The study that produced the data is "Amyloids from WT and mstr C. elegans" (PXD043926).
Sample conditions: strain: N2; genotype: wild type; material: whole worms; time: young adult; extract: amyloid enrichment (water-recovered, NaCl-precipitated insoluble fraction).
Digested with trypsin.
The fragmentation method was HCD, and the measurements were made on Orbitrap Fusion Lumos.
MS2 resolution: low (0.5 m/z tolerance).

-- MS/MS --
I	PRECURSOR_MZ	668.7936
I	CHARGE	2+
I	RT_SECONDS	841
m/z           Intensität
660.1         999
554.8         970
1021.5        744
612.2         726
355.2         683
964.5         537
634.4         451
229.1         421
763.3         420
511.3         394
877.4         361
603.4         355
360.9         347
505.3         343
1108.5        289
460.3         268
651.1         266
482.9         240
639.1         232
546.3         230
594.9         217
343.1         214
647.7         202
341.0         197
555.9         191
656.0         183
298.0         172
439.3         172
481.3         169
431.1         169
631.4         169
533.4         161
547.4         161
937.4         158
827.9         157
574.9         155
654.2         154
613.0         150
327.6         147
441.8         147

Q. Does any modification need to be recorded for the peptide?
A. Modified: yes (acetylation on the N-terminus).

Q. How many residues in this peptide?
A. 12 residues long.

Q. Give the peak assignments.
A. 229.1 b2 | 298.0 b3-H2O | 439.3 y7^2 | 460.3 b5 | 482.9 y8^2 | 505.3 y4 | 511.3 y9^2 | 554.8 y10^2 | 612.2 y11^2 | 634.4 y5 | 660.1 parent-H2O^2 | 763.3 y6 | 877.4 y7 | 964.5 y8 | 1021.5 y9 | 1108.5 y10

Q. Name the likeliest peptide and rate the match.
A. [Acetyl]-ADSGSNEEAMKR - 99%

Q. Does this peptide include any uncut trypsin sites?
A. The peptide has 1, after K11.